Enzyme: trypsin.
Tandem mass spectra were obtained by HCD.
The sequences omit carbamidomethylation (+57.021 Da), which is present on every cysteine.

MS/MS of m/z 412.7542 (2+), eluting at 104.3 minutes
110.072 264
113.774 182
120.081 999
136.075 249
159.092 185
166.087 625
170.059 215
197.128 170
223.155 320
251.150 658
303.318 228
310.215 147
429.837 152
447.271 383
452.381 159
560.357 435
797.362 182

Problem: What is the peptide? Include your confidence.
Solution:
1) HLPVLVF [confident, 98%]

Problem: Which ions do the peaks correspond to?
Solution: y(1)+ at 166.087, b(2)+ at 251.150, b(4)+ at 447.271, b(5)+ at 560.357, a(2)+ at 223.155, int. PV at 197.128, int. LPV at 310.215, imm H at 110.072, imm F at 120.081

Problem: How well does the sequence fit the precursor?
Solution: From the calculated m/z, 412.7551, an error of -2.1 ppm follows.

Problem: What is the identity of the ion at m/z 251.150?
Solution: The ion b(2)+ gives the peak at m/z 251.150; it corresponds to the first 2 residues (HL), charge 1+.